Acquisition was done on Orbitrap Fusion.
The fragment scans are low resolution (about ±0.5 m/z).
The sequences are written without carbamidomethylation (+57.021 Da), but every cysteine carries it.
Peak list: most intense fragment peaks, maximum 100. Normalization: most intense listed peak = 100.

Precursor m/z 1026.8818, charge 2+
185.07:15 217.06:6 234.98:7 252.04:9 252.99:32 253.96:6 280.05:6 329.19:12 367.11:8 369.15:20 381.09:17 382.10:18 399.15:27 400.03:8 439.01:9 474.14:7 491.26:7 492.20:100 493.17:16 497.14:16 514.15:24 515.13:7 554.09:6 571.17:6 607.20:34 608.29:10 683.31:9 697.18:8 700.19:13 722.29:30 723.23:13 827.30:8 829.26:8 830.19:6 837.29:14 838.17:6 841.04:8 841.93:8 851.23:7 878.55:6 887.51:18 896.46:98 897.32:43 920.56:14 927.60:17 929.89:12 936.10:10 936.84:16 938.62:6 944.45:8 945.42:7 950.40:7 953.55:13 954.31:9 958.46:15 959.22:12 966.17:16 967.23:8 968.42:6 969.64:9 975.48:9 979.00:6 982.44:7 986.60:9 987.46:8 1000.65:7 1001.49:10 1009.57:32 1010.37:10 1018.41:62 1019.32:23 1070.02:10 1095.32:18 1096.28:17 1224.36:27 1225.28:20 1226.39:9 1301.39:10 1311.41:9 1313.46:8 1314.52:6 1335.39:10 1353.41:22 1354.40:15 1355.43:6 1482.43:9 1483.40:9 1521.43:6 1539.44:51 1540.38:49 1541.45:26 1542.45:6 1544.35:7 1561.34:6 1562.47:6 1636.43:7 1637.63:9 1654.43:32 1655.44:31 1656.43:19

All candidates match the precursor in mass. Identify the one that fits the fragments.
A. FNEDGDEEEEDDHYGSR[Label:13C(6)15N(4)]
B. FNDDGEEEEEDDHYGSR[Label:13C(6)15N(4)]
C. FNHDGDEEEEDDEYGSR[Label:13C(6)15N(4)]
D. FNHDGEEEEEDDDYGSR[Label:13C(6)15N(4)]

Best fit: D

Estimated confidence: 99%
Identified fragments: 492.20 y4+ | 896.46 y15++ | 1539.44 y13+ | 1540.38 y13+ M+1 | 607.20 y5+ | 1654.43 y14+ | 1655.44 y14+ M+1 | 722.29 y6+ | 1224.36 y10+ | 399.15 b3+ | 514.15 b4+ | 1353.41 y11+ | 1225.28 y10+ M+1 | 1095.32 y9+ | 382.10 b3-NH3+ | 381.09 b3-H2O+ | 966.17 y8+ | 497.14 b4-NH3+ | 493.17 y4+ M+1 | 1354.40 y11+ M+1 | 185.07 y1+ | 837.29 y7+ | 953.55 y16++ | 723.23 y6+ M+1 | 700.19 b6+ | 329.19 y3+ | 1335.39 y11-H2O+ | 608.29 y5+ M+1 | 683.31 b6-NH3+ | 1482.43 y12+ | 1483.40 y12+ M+1 | 967.23 y8+ M+1 | 400.03 b3+ M+1 | 829.26 b7+ | 944.45 y16-H2O++ | 1313.46 b11-H2O+ | 474.14 y4-H2O+ | 1636.43 y14-H2O+ | 515.13 b4+ M+1 | 1544.35 b13-NH3+ | 1562.47 b13+ M+1 | 571.17 b5+ | 838.17 y7+ M+1 | 554.09 b5-NH3+ | 1521.43 y13-H2O+ | 1561.34 b13+